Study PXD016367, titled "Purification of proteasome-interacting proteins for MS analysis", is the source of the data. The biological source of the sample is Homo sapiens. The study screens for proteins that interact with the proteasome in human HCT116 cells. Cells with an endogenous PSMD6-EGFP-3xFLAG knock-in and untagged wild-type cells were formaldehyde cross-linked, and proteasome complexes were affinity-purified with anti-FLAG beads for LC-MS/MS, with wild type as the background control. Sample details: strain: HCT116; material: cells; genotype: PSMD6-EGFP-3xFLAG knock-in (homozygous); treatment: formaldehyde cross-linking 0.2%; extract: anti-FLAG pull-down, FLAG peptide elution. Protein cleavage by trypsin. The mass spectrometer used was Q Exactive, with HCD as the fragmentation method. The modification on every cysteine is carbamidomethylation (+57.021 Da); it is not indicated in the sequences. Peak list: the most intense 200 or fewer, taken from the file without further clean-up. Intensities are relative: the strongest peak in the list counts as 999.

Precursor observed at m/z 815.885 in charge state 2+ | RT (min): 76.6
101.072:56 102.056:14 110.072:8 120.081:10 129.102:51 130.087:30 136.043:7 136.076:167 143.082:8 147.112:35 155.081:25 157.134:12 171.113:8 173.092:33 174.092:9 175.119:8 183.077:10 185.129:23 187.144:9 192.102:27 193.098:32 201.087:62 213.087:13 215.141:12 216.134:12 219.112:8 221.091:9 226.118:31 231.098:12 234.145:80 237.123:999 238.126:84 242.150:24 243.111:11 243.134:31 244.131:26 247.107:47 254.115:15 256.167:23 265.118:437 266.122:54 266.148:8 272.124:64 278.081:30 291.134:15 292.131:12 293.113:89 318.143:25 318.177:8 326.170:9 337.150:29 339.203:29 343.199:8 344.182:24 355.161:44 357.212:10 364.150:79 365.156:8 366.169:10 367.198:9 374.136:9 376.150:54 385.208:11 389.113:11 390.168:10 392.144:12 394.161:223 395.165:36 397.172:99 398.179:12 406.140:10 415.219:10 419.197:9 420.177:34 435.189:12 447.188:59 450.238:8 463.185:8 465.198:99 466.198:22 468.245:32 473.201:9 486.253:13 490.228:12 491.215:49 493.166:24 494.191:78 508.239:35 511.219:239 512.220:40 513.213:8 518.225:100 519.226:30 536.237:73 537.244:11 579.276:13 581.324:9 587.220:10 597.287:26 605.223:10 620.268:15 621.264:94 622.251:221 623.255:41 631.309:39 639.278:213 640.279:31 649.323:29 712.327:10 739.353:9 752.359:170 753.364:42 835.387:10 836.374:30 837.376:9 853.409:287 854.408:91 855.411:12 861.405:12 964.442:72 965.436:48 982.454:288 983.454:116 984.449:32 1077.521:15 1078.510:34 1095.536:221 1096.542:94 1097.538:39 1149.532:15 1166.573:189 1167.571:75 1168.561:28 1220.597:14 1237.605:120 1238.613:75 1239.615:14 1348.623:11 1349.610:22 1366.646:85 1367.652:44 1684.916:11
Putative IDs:
  TYEAALETIQNM(+31.99)SK, probability 0.90
PTMs: dioxidation on M12; Explained intensity: 88%; Cleavages seen: 12 of 13; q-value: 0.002; Protein: 26S proteasome non-ATPase regulatory subunit 11 (PSMD11, O00231); Organism: Homo sapiens; Measured neutral mass: 1629.755 Da
Interpreted peaks:
- 147.112: y1
- 234.145: y2
- 397.172: y3
- 511.219: y4
- 639.278: y5
- 752.359: y6
- 853.409: y7
- 982.454: y8
- 1095.536: y9
- 1166.573: y10
- 1237.605: y11
- 1366.646: y12
- 265.118: b2
- 394.161: b3
- 465.198: b4
- 536.237: b5
- 649.323: b6
- 129.102: y1-H2O
- 130.087: y1-NH3
- 216.134: y2-H2O
- 494.191: y4-NH3
- 621.264: y5-H2O
- 622.251: y5-NH3
- 836.374: y7-NH3
- 964.442: y8-H2O
- 1077.521: y9-H2O
- 1078.510: y9-NH3
- 247.107: b2-H2O
- 376.150: b3-H2O
- 447.188: b4-H2O
- 518.225: b5-H2O
- 631.309: b6-H2O
- 861.405: b8-H2O
- 237.123: a2
- 366.169: a3
- 508.239: a5
- 143.082: AA internal
- 157.134: AL-CO internal
- 173.092: EA-CO internal
- 183.077: EA-H2O internal
- 185.129: AL internal
- 187.144: TI-CO internal
- 201.087: EA internal
- 213.087: ET-H2O internal
- 215.141: TI internal
- 231.098: ET internal
- 242.150: IQ internal
- 243.111: QN internal
- 243.134: LE internal
- 254.115: EAA-H2O internal
- 256.167: AAL internal
- 272.124: EAA internal
- 278.081: NM(+31.99) internal
- 293.113: YE internal
- 326.170: LET-H2O internal
- 343.199: TIQ internal
- 344.182: LET internal
- 364.150: YEA internal
- 385.208: EAAL internal
- 406.140: QNM(+31.99) internal
- 415.219: ALET internal
- 435.189: YEAA internal
- 519.226: IQNM(+31.99) internal
- 101.072: imm(Q)
- 102.056: imm(E)
- 136.076: imm(Y)
- 238.126: a2 M+1
- 266.122: b2 M+1
- 365.156: YEA internal M+1
- 395.165: b3 M+1
- 398.179: y3 M+1
- 466.198: b4 M+1
- 512.220: y4 M+1
- 537.244: b5 M+1
- 623.255: y5-NH3 M+1
- 640.279: y5 M+1
- 753.364: y6 M+1
- 837.376: y7-NH3 M+1
- 854.408: y7 M+1
- 855.411: y7 M+2
- 983.454: y8 M+1
- 984.449: y8 M+2
- 1096.542: y9 M+1
- 1097.538: y9 M+2
- 1167.571: y10 M+1
- 1238.613: y11 M+1
- 1239.615: y11 M+2
- 1367.652: y12 M+1